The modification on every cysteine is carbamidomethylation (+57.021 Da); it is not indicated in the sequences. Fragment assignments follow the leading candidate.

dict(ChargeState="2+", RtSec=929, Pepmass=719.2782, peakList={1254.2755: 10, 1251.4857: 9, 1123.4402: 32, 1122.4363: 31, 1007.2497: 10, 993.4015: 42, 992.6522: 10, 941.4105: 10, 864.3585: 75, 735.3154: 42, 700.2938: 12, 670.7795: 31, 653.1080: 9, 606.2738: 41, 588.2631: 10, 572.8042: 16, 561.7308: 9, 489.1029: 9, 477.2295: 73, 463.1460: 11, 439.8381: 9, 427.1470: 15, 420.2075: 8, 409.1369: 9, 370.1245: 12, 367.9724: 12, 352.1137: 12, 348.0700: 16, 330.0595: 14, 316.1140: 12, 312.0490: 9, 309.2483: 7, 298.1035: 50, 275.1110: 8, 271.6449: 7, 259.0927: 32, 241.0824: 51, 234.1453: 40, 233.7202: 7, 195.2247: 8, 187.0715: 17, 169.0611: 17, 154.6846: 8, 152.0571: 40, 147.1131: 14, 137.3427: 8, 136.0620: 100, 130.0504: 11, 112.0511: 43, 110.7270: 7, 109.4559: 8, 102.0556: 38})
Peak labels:
mz,ion
102.0556,a1
147.1131,y1
169.0611,b2-H2O
187.0715,b2
234.1453,y2
241.0824,internal EE-H2O
259.0927,internal EE
298.1035,b3-H2O
316.1140,b3
420.2075,y4
427.1470,b4-H2O
477.2295,y5
561.7308,y10++
588.2631,y6-H2O
606.2738,y6
735.3154,y7
864.3585,y8
993.4015,y9
1122.4363,y10
1123.4402,y10 isotope
1251.4857,y11
Best candidate: EGEEEEEEGGESK (0.99)
PTMs: none; Calculated mass: 1436.5427 Da; Mass error: -0.6 ppm; Intensity explained: 58%; Protein: ATP-binding cassette sub-family F member 1 (ABCF1, Q8NE71); Position in protein: 233-245; Observed mass: 1436.542 Da; Stretches of unproven order: E1-G2, G10-E11

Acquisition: The sample is from Homo sapiens. SILAC-labelled U2OS cells; tryptic digest; TiO2 phosphopeptide enrichment (two rounds); SCX fractionation into 5 fractions; LC-MS/MS on Q Exactive. Precursor fragmentation: HCD.